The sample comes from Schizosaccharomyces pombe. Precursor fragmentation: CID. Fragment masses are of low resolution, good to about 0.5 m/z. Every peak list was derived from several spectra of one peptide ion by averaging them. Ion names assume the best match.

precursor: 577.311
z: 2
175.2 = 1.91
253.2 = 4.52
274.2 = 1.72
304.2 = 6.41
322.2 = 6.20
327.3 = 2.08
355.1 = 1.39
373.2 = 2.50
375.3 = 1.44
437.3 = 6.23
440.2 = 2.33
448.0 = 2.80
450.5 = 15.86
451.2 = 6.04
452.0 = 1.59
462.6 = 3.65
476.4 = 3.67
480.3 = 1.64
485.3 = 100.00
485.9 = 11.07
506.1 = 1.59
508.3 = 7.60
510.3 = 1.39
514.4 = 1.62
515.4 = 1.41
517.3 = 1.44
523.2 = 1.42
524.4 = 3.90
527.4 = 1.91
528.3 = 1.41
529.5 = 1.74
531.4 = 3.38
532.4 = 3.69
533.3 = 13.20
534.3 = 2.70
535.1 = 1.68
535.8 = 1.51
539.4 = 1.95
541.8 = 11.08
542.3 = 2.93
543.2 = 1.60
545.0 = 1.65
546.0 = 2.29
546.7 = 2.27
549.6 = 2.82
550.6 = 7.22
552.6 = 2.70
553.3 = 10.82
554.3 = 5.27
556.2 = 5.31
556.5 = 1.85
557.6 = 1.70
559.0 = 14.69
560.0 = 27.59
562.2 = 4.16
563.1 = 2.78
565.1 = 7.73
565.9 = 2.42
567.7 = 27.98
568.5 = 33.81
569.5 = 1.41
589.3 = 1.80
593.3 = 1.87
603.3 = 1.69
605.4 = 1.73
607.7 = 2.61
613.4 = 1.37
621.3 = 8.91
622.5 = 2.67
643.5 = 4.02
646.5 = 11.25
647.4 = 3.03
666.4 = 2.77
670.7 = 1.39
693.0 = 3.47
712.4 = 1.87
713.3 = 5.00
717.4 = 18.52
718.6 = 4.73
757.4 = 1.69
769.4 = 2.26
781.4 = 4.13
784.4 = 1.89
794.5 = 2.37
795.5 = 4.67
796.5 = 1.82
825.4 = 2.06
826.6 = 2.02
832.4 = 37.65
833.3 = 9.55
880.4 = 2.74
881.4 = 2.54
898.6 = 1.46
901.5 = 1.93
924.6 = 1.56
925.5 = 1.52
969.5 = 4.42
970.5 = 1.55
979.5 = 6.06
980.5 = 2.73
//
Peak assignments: 373.2 (y3 +VVR); 533.3 (y4 +C[Carbamidomethyl]); 646.5 (y5 +L); 717.4 (y6 +A); 832.4 (y7 +D); 969.5 (y8 +H); 485.3 (y8^2+); 541.8 (y9^2+ +L); 322.2 (b3 +ALH); 437.3 (b4 +D); 508.3 (b5 +A); 621.3 (b6 +L); 781.4 (b7 +C[Carbamidomethyl]); 880.4 (b8 +V); 979.5 (b9 +V); 304.2 (b3-18); 568.5 (precursor-18^2+); 534.3 (y4 13C); 647.4 (y5 13C); 718.6 (y6 13C); 833.3 (y7 13C); 970.5 (y8 13C); 980.5 (b9 13C)
Assignment: ALHDALC[Carbamidomethyl]VVR [99%]
PTMs: carbamidomethylation on C7 | Theoretical neutral mass: 1152.6074 Da | Share of listed intensity explained: 51% | Species: Schizosaccharomyces pombe | Stretches of unproven order: none